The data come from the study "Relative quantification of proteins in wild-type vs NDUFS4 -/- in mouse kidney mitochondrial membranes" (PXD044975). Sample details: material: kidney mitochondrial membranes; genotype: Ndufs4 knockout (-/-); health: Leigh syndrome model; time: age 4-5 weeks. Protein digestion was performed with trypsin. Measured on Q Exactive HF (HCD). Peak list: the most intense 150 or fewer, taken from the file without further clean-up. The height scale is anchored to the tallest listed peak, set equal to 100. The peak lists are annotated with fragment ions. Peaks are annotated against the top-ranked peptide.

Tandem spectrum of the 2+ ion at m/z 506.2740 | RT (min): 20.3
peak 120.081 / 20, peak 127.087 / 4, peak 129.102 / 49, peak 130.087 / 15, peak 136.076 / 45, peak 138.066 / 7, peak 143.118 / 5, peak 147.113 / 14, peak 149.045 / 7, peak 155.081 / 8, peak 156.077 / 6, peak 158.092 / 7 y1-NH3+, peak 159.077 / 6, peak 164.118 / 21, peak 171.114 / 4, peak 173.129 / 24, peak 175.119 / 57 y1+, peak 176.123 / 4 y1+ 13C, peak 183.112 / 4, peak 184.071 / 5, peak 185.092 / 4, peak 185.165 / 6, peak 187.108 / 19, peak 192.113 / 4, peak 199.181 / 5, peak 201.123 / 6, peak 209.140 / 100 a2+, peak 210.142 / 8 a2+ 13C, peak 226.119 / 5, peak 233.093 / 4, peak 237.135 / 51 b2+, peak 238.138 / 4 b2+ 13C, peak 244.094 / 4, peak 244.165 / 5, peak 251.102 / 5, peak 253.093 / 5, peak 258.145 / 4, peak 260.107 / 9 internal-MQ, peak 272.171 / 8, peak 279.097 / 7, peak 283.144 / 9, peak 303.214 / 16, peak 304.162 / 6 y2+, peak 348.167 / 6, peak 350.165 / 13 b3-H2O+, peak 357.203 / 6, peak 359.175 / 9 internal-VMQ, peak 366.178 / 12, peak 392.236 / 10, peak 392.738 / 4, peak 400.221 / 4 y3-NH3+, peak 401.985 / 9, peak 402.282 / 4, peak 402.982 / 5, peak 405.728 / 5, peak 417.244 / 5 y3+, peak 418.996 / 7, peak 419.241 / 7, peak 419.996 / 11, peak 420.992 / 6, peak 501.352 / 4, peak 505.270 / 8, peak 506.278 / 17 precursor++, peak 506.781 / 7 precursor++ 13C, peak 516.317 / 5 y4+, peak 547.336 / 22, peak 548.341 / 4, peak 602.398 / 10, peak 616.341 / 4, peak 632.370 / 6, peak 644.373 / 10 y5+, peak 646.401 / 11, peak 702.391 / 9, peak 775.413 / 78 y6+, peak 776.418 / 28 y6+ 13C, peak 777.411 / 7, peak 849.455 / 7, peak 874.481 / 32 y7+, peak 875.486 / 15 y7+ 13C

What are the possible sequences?
HVMQVLER - 99%